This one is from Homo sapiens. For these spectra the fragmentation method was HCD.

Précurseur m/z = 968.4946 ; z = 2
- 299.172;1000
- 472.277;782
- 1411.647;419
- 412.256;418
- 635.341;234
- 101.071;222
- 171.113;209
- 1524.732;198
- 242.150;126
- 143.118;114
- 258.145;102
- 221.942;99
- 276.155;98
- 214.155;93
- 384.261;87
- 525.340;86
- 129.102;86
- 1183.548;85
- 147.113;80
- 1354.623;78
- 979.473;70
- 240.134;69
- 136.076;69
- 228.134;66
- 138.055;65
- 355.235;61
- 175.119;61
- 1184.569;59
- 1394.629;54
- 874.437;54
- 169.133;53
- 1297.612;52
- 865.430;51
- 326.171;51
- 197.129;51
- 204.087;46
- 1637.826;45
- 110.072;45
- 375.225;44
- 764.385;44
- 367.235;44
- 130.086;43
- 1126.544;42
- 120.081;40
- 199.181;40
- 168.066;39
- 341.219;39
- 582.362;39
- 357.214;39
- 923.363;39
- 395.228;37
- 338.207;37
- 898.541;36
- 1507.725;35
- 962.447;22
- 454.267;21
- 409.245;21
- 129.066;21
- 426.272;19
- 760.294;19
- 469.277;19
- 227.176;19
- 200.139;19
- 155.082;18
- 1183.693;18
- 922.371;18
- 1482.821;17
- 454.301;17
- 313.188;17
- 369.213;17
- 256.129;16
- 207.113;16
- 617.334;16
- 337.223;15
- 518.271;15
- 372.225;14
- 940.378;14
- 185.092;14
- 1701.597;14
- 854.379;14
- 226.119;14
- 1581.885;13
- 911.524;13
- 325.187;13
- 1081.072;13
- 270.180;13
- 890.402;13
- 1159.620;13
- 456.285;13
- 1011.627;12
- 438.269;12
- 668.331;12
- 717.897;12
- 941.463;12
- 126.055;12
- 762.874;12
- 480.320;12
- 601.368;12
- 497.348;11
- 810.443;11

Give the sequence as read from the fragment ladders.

The precursor's neutral mass is 1934.975 Da, given m/z 968.4946 and charge 2+.

From the C-terminus, the y series, with water plus one proton (19.018) as its origin:
y1 147.113: +128.095 = K
y2 276.155: +129.042 = E
y3 375.225: +99.070 = V
y4 472.277: +97.052 = P
y5 635.341: +163.064 = Y
y6 764.385: +129.044 = E
y7 865.430: +101.045 = T
y8 979.473: +114.043 = N
y9 1126.544: +147.071 = F
y11 1297.612: +171.068 = a gap, perhaps G + N
y12 1354.623: +57.011 = G
y13 1411.647: +57.024 = G
y14 1524.732: +113.085 = L/I
y15 1637.826: +113.094 = L/I
Between the last y ion and the whole peptide (MH+): 298.16 = a gap that this step does not resolve

Reading from the N-terminal end, the b series starts at a proton (1.007):
b2 171.113: +170.106 = a gap, perhaps A + V, or G + L/I
b3 299.172: +128.059 = Q
b4 412.256: +113.084 = L/I
b5 525.340: +113.084 = L/I
b6 582.362: +57.022 = G
b ion 810.443: +228.081 = a gap, perhaps M + P, or N + N

Together the steps give [170.106 Da]QLLGG[171.068 Da]FNTEYPVEK, with each open stretch written as its mass. Any L could be I.

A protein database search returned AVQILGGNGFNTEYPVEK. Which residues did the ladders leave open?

Gap 170.106 -> AV (170.106)
Gap 171.068 -> NG (171.064)
Total: 1934.974 Da calculated, 1934.975 Da from the precursor.

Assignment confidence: 99%
Assigned peaks: 101.071 -> Imm-Q; 120.081 -> Imm-F; 129.102 -> y1-H2O; 130.086 -> y1-NH3; 136.076 -> Imm-Y; 143.118 -> a2; 147.113 -> y1; 169.133 -> int(PV-CO); 171.113 -> b2; 197.129 -> int(PV); 199.181 -> int(IL-CO); 200.139 -> int(VQ-CO); 214.155 -> int(QI-CO); 227.176 -> int(IL); 228.134 -> int(VQ); 242.150 -> int(QI); 258.145 -> y2-H2O; 276.155 -> y2; 299.172 -> b3; 326.171 -> int(PVE); 341.219 -> int(VQI); 355.235 -> int(QIL); 357.214 -> y3-H2O; 375.225 -> y3; 384.261 -> a4; 395.228 -> b4-NH3; 412.256 -> b4; 454.267 -> y4-H2O; 454.301 -> int(VQIL); 472.277 -> y4; 497.348 -> a5; 525.340 -> b5; 582.362 -> b6; 617.334 -> y5-H2O; 635.341 -> y5; 762.874 -> y14^2; 764.385 -> y6; 810.443 -> b9; 865.430 -> y7; 874.437 -> y16-H2O^2; 962.447 -> y8-NH3; 979.473 -> y8; 1126.544 -> y9; 1297.612 -> y11; 1354.623 -> y12; 1394.629 -> y13-NH3; 1411.647 -> y13; 1524.732 -> y14; 1637.826 -> y15